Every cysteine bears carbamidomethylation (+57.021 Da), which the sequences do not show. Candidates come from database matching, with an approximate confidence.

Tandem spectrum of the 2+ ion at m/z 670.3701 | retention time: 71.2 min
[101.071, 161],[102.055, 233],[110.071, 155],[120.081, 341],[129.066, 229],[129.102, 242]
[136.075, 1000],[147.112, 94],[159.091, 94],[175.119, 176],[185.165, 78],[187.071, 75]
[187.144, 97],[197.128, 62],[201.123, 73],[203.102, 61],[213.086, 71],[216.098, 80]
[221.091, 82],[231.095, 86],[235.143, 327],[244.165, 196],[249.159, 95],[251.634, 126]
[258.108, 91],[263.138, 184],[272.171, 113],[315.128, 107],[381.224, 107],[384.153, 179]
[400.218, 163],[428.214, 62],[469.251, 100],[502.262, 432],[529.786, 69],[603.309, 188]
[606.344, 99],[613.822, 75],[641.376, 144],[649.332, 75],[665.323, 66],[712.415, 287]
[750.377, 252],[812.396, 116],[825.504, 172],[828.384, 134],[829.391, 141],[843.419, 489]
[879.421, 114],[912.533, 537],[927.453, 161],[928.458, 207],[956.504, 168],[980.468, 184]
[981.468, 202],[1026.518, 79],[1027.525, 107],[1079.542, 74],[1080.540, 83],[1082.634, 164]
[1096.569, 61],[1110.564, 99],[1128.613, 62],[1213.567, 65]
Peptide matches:
1. GAEGLSIAFLHPK | 99%
Formula: C62H98N16O17 | Calculated monoisotopic mass: 1338.7296 Da | Share of listed intensity explained: 35% | Bonds covered: 10 of 12 | Protein: Methylmalonyl-CoA epimerase (mce, A0AB37MDU6) | Taxon: Bacteroides intestinalis | Stretches of unproven order: G1-A2, F9-L10
Explained peaks:
ion	m/z
a2	101.071
E immonium	102.055
H immonium	110.071
F immonium	120.081
b2	129.066
y1-H2O	129.102
y1	147.112
y2	244.165
b3	258.108
b4	315.128
y3	381.224
a5	400.218
b5	428.214
y11++	606.344
y5	641.376
y6	712.415
y7	825.504
y8	912.533
y10	1082.634
b11	1096.569
Looks chimeric with: VYLAEHDVVTEFTPTER (3+, m/z 669.33): y1 175.119, b2 263.138, y4 502.262, y5 603.309, y6 750.377, b7 828.384, y7 879.421, b8 927.453, y8 980.468, b9 1026.518, y9 1079.542

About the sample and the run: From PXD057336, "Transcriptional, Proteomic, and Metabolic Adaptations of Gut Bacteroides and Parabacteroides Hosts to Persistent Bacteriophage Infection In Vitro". Protein digestion was performed with trypsin. Fragment spectra were generated by HCD and measured on Orbitrap Exploris 480.